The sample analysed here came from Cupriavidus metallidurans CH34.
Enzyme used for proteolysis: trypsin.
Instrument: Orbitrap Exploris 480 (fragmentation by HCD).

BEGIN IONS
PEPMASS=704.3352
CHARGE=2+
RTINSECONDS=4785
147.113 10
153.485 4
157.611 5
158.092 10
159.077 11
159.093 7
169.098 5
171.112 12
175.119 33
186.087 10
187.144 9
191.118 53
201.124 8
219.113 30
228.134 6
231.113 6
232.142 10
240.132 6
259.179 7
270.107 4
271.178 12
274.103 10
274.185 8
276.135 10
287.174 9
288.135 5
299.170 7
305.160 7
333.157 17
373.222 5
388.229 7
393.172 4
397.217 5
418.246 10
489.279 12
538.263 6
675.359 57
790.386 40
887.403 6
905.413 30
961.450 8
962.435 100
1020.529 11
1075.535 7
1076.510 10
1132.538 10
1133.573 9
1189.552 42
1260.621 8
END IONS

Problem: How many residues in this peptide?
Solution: It has 13 residues.

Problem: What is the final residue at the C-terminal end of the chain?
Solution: The residue is arginine (R).

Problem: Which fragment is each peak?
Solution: {"175.119": "y1 +R", "274.185": "y2 +V", "388.229": "y3 +N", "489.279": "y4 +T", "675.359": "y5 +W", "790.386": "y6 +D", "905.413": "y7 +N(deam)", "962.435": "y8 +G", "538.263": "y9^2 +L", "1132.538": "y10 +G", "1189.552": "y11 +G", "219.113": "b2 +FA", "276.135": "b3 +G", "333.157": "b4 +G", "158.092": "y1-17", "887.403": "y7-18", "191.118": "a2", "305.160": "a4", "171.112": "int. GL", "186.087": "int. AGG", "228.134": "int. GGL", "288.135": "int. WT", "299.170": "int. AGGL", "159.093": "imm W"}

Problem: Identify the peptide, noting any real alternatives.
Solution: FAGGLGN(deam)DWTNVR (prob. 0.99)

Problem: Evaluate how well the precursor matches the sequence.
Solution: The calculated m/z is 704.3362, so the error is -1.4 ppm.

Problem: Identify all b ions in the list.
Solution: b2, b3 and b4.